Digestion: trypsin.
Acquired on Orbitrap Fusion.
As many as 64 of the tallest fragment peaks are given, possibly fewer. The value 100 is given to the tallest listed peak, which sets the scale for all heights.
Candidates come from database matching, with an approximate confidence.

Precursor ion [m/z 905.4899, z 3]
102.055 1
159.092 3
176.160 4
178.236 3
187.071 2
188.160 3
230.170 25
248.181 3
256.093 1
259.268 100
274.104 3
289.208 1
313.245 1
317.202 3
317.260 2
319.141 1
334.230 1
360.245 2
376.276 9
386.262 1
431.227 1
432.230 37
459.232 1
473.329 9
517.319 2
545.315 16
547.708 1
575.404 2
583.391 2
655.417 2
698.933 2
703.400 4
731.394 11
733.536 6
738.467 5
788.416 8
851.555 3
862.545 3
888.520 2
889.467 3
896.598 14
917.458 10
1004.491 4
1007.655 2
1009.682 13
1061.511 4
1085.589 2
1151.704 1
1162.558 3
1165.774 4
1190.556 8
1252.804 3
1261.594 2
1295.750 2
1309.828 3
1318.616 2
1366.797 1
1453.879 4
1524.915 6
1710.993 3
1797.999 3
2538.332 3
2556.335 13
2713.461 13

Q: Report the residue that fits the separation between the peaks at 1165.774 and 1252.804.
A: The gap equals 87.030 and corresponds to serine (S), which has a residue mass of 87.032.

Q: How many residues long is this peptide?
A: Residue count: 20.

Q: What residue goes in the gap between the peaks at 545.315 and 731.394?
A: That is a gap of 186.079, so it matches tryptophan (W) (residue mass 186.079).

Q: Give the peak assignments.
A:
| m/z | ion |
|---|---|
| 376.276 | y(1) +K(+229.16) |
| 733.536 | y(2) +K(+229.16) |
| 896.598 | y(3) +Y |
| 1009.682 | y(4) +I |
| 1165.774 | y(6) +GV |
| 583.391 | y(6)++ |
| 1252.804 | y(7) +S |
| 1309.828 | y(8) +G |
| 655.417 | y(8)++ |
| 698.933 | y(9)++ +S |
| 1453.879 | y(10) +G |
| 1524.915 | y(11) +A |
| 1710.993 | y(13) +GE |
| 1085.589 | y(17)++ |
| 317.202 | b(1) +(+229.16)-S |
| 432.230 | b(2) +D |
| 545.315 | b(3) +I |
| 731.394 | b(4) +W |
| 788.416 | b(5) +G |
| 917.458 | b(6) +E |
| 1004.491 | b(7) +S |
| 1061.511 | b(8) +G |
| 1190.556 | b(9) +E |
| 1261.594 | b(10) +A |
| 1318.616 | b(11) +G |
| 289.208 | a(1) |
| 517.319 | a(3) |
| 703.400 | a(4) |
| 889.467 | a(6) |
| 1162.558 | a(9) |
| 187.071 | internal GE |
| 256.093 | internal GES-H2O |
| 274.104 | internal GES |
| 102.055 | imm. E |
| 159.092 | imm. W |
| 230.170 | whole tag |

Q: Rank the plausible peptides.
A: (+229.16)-SDIWGESGEAGSGSGVIYK(+229.16)K(+229.16)
Reliability: confident

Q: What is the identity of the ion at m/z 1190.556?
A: The peak at m/z 1190.556 is assigned to b(9), which represents the first 9 residues (SDIWGESGE), charge 1+.